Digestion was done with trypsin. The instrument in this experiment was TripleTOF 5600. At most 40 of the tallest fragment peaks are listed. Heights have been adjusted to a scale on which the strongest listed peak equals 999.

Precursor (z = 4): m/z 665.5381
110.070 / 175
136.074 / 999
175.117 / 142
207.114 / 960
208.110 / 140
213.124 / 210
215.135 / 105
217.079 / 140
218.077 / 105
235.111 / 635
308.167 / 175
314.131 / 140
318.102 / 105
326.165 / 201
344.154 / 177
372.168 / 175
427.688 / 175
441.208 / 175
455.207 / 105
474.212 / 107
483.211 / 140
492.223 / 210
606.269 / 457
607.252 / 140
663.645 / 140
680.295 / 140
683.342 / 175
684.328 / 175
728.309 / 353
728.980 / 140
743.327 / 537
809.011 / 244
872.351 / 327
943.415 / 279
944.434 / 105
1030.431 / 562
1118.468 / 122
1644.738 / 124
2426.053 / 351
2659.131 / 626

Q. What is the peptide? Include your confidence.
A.
  YALEPHHS(ph)PSTSELSAEHNGMER (confidence 85%)
  YALEPHHSPS(ph)TSELSAEHNGMER (confidence 5%)

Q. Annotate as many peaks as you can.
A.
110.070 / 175 immonium H
136.074 / 999 immonium Y
175.117 / 142 y1
207.114 / 960 a2
208.110 / 140 ?
213.124 / 210 ?
215.135 / 105 ?
217.079 / 140 ?
218.077 / 105 ?
235.111 / 635 b2
308.167 / 175 ?
314.131 / 140 ?
318.102 / 105 ?
326.165 / 201 ?
344.154 / 177 y9+++
372.168 / 175 y6++
427.688 / 175 y7-H2O++
441.208 / 175 ?
455.207 / 105 ?
474.212 / 107 y4-H2O
483.211 / 140 ?
492.223 / 210 y4
606.269 / 457 y5
607.252 / 140 ?
663.645 / 140 ?
680.295 / 140 y12++
683.342 / 175 ?
684.328 / 175 ?
728.309 / 353 y19+++
728.980 / 140 ?
743.327 / 537 y6
809.011 / 244 y21+++
872.351 / 327 y7
943.415 / 279 y8
944.434 / 105 ?
1030.431 / 562 y9
1118.468 / 122 ?
1644.738 / 124 y15
2426.053 / 351 ?
2659.131 / 626 parent

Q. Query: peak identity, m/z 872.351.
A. m/z 872.351 is assigned as y7, that is, the last 7 residues (EHNGMER), charge 1+.

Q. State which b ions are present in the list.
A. b2.